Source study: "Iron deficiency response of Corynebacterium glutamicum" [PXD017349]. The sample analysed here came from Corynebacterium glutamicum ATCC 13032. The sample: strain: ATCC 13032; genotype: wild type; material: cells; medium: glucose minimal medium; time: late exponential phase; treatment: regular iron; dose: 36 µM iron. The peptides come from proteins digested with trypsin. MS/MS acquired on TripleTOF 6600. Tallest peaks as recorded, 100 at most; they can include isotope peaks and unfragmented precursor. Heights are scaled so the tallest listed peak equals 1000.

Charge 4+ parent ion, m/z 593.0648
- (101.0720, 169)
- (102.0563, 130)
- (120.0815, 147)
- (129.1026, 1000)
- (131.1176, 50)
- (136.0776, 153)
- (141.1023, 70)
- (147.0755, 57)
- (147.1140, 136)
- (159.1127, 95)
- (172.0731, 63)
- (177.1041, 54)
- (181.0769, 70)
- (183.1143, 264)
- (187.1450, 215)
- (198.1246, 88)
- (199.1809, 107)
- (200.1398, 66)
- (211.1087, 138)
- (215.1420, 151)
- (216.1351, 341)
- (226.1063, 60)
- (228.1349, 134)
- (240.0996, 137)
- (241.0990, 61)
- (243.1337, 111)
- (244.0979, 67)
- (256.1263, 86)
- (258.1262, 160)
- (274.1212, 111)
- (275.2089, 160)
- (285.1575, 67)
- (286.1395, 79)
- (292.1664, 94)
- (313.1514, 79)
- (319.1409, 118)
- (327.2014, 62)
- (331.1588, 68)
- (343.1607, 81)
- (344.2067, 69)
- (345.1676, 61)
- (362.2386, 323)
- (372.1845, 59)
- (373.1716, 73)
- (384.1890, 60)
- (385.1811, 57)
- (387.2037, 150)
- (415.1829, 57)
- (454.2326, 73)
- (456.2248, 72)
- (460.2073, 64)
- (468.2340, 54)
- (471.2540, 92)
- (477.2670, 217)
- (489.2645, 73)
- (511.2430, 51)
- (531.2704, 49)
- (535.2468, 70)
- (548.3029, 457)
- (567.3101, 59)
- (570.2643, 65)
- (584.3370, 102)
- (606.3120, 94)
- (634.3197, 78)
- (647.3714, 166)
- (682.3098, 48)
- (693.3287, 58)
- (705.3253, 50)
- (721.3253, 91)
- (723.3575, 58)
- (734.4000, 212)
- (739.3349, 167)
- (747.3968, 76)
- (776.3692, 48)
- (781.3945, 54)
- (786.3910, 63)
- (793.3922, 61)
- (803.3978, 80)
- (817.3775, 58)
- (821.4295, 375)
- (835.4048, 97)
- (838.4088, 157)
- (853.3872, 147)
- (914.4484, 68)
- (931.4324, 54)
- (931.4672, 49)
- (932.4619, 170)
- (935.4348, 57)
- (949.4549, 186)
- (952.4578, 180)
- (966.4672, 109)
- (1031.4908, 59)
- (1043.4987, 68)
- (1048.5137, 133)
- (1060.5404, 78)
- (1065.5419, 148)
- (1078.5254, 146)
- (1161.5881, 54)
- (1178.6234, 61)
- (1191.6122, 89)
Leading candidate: LNGFYKENVLLEQSSVADSKK (confidence 0.99)
Mods: none | Formula: C105H169N27O35 | Cleavages seen: 14 of 20 | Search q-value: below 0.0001 | Source protein: Elongation factor Ts (tsf, Q8NP02) | Protein positions: 231-251 | Residues the ladder does not order: L1-N2, F4-N8, E12-Q13
Identified fragments:
m/z 129.1026: y1-H2O
m/z 548.3029: y5
m/z 821.4295: y8
m/z 362.2386: y3
m/z 477.2670: y4
m/z 734.4000: y7
m/z 949.4549: b8-NH3
m/z 932.4619: y9-NH3
m/z 101.0720: Q immonium
m/z 647.3714: y6
m/z 275.2089: y2
m/z 136.0776: Y immonium
m/z 1065.5419: b9
m/z 120.0815: F immonium
m/z 1078.5254: y10
m/z 211.1087: b2-NH3
m/z 147.1140: y1
m/z 228.1349: b2
m/z 1048.5137: b9-NH3
m/z 102.0563: E immonium
m/z 319.1409: int. NGF
m/z 966.4672: b8
m/z 835.4048: b7-NH3
m/z 471.2540: int. KENV
m/z 1191.6122: y11
m/z 343.1607: int. ENV
m/z 313.1514: int. DSK-H2O
m/z 286.1395: int. VAD
m/z 1060.5404: y10-H2O
m/z 373.1716: int. SVAD
m/z 535.2468: int. YKEN
m/z 331.1588: int. DSK
m/z 285.1575: b3
m/z 200.1398: a2
m/z 327.2014: int. NVL
m/z 1178.6234: b10
m/z 372.1845: int. KEN
m/z 1161.5881: b10-NH3
m/z 931.4672: y9-H2O
m/z 531.2704: y5-NH3